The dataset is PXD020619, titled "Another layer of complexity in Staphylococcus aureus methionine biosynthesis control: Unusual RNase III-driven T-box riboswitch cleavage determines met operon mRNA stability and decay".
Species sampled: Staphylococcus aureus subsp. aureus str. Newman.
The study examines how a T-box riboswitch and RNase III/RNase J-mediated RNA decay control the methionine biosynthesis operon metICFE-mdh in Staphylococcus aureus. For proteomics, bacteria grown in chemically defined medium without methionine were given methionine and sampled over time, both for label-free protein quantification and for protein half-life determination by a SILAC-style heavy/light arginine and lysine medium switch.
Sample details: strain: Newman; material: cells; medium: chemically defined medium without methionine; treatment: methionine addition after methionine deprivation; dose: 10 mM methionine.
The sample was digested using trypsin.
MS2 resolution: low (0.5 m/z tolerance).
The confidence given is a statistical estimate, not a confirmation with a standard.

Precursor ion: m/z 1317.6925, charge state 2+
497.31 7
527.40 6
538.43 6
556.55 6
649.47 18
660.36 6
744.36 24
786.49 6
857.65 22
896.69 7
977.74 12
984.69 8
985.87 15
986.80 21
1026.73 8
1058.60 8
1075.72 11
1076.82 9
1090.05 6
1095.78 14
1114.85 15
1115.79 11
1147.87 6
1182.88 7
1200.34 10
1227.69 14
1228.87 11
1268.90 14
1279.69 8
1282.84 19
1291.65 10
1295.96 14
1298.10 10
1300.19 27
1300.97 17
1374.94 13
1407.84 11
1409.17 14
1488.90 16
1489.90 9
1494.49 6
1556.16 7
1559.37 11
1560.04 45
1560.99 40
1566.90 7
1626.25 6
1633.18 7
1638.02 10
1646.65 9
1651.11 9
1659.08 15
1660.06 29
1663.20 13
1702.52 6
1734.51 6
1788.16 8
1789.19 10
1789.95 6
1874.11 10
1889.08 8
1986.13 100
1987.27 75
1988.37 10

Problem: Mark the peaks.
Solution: 556.55 y(4), 744.36 y(6), 857.65 y(7), 985.87 y(8), 1227.69 y(10), 1374.94 y(11), 1488.90 y(12), 1560.04 y(13), 1659.08 y(14), 1788.16 y(15), 1889.08 y(16), 1986.13 y(17), 1200.34 y(21)++, 649.47 b(6), 1075.72 b(10), 1407.84 b(13), 538.43 y(4)-H2O, 984.69 y(17)-H2O++, 1633.18 b(15)-NH3, 1874.11 b(17)-NH3, 1114.85 y(9) or y(19)++, 1076.82 b(10) 13C, 1228.87 y(10) 13C, 1489.90 y(12) 13C, 1560.99 y(13) 13C, 1789.19 y(15) 13C, 1987.27 y(17) 13C

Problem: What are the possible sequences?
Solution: VK(+8)NGLEPTEVANFLEQLSTEIER(+10)
Match confidence: 99%